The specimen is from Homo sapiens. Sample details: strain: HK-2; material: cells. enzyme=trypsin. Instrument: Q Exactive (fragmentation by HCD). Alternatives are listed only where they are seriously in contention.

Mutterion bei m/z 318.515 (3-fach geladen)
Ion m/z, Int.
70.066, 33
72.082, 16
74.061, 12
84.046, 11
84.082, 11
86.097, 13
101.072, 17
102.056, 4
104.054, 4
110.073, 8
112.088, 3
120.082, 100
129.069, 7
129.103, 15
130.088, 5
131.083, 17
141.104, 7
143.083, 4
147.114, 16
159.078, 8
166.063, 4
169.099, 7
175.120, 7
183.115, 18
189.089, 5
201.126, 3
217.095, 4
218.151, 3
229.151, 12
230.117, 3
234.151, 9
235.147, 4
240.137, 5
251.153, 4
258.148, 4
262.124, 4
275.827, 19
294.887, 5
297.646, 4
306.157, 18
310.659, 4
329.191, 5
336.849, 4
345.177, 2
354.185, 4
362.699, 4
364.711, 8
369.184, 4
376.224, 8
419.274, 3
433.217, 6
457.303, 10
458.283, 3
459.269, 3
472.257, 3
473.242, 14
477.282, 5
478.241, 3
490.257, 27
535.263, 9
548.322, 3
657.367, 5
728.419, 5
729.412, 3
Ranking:
#1 GAPAAEPGKR	0.90
Formula: C40H68N14O13; Calculated monoisotopic mass: 952.5090 Da; Share of listed intensity explained: 25%; Organism: Homo sapiens; Neutral mass: 952.523 Da; Order taken from the database: G1-A2, A5-E6, P7-K9
Labelled peaks: 70.07 P immonium | 84.05 E-H2O immonium | 84.08 K-NH3 immonium | 101.07 a2 | 102.06 E immonium | 112.09 R-NH3 immonium | 129.07 b2 | 175.12 y1 | 229.15 y4 2+ | 275.83 y8 3+ | 329.19 y6 2+ | 364.71 y7 2+ | 657.37 y6 | 728.42 y7